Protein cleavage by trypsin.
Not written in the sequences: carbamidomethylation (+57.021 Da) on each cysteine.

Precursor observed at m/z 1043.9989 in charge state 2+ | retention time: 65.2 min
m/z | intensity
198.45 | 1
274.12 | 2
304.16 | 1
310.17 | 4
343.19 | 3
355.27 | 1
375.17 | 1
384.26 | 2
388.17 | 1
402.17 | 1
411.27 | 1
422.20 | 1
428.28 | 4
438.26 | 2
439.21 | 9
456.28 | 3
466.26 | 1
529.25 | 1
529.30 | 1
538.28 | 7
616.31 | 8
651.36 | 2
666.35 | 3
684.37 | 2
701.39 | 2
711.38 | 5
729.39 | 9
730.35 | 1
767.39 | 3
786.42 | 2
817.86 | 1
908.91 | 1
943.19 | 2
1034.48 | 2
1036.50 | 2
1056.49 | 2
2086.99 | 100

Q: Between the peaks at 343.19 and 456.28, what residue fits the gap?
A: Spacing 113.09 -> leucine or isoleucine (L/I), residue mass 113.08.

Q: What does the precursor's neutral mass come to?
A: Mass (neutral) 2085.983 Da, computed as (m/z − 1.00728) × 2.

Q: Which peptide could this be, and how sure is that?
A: GLATLCIGGGMGCSTIVEKY
How sure: 0.99

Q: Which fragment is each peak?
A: 2086.99 is parent, 729.39 is b7, 439.21 is y3, 616.31 is b6, 538.28 is y4, 711.38 is b7-H2O, 310.17 is y2, 428.28 is a5, 456.28 is b5, 343.19 is b4, 786.42 is b8, 651.36 is y5, 438.26 is b5-H2O, 1056.49 is y9, 375.17 is int. TLC

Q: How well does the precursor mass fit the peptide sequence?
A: The deviation from the calculated m/z of 1044.0021 is -3.1 ppm.

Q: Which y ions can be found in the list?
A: y2, y3, y4, y5 and y9.

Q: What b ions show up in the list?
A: b4, b5, b6, b7 and b8.